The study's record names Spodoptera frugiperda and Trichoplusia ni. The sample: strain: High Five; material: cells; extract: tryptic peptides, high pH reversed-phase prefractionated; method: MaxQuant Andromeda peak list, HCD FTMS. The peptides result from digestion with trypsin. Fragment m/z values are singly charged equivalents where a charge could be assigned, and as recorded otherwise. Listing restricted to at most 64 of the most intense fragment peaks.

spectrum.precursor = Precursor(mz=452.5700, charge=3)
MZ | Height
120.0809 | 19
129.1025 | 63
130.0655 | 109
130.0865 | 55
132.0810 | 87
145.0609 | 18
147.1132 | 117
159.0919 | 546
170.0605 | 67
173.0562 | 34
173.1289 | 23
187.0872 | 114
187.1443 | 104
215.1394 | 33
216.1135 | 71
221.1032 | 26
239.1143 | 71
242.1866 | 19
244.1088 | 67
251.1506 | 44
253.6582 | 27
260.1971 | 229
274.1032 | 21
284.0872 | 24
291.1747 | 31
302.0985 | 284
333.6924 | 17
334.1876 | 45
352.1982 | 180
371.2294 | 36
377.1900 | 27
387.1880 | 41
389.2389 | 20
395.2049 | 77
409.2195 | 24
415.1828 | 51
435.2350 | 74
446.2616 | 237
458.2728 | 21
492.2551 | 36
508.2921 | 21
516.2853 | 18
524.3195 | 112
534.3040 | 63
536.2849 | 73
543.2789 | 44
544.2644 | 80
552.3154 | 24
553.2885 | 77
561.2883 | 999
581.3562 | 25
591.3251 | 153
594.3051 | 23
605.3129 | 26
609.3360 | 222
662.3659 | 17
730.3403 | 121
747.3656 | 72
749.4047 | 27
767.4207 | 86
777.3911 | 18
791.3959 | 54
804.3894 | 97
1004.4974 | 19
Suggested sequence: TLHTVGWN(deam)GEIK [50%]; else TLHTVGWN(deam)GELK [50%]
Leucine and isoleucine cannot be told apart here.
Observed mass: 1354.688 Da
What each peak is (best match): y1-H2O (129.10), y1-NH3 (130.09), internal N(deam)G-CO (145.06), y1 (147.11), immonium W (159.09), internal N(deam)G (173.06), a2 (187.14), b2 (215.14), internal GW-CO (216.11), internal HT-H2O (221.10), internal HT (239.11), y2-H2O (242.19), internal GW (244.11), internal LH (251.15), y2 (260.20), internal N(deam)GE-H2O (284.09), internal N(deam)GE (302.10), b3-H2O (334.19), b3 (352.20), y3-H2O (371.23), y3 (389.24), internal HTVG (395.20), internal N(deam)GEI (415.18), b4-H2O (435.24), y4 (446.26), a5 (524.32), b5-H2O (534.30), y5-H2O (543.28), y5-NH3 (544.26), b5 (552.32), y5 (561.29), b6-H2O (591.33), b6 (609.34), y6-NH3 (730.34), y6 (747.37), y7 (804.39), y9 (1004.50)